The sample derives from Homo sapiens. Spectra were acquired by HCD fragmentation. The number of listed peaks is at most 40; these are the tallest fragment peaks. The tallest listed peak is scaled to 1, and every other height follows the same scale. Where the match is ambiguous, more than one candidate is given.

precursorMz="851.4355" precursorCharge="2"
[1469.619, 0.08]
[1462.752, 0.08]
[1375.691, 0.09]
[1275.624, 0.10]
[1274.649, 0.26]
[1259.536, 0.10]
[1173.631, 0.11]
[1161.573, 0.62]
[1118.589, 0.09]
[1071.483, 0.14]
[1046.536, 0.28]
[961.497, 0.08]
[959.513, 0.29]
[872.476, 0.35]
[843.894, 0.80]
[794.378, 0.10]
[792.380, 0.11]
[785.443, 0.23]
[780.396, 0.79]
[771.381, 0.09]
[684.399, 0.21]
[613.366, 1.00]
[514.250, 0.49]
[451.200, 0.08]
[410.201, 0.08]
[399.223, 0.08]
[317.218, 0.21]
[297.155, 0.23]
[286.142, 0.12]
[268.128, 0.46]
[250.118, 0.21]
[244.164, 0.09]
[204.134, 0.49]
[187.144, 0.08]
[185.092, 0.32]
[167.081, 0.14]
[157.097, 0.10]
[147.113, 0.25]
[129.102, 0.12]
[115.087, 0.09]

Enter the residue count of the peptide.
Number of residues: 18.

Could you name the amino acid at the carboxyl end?
Lysine, symbol K.

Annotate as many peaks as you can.
y1 +K at 147.113, y2 +G at 204.134, y3 +L at 317.218, y6 +PAQ at 613.366, y7 +A at 684.399, y8 +T at 785.443, y9 +S at 872.476, y10 +S at 959.513, y11 +S at 1046.536, y12 +D at 1161.573, y13 +L at 1274.649, y14 +T at 1375.691, y15 +S at 1462.752, y16 2+ +P at 780.396, y1-H2O at 129.102, y16-H2O 2+ at 771.381, b5-H2O at 410.201, b12-H2O at 1071.483, a2 at 115.087, int PS-CO at 157.097, int PS-H2O at 167.081, int PS at 185.092, int PAQ at 297.155, int PSTL at 399.223, int PSTLD at 514.250

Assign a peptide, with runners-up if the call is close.
AAPSTLDSSSTAPAQLGK
Match confidence: confident
Other contenders: none

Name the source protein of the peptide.
Signal recognition particle receptor subunit beta (SRPRB, Q9Y5M8), residues 210 to 227.

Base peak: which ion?
The m/z 613.366 peak is y6, meaning the last 6 residues (PAQLGK), charge 1+.

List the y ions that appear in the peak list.
y1, y2, y3, y6, y7, y8, y9, y10, y11, y12, y13, y14, y15 and y16.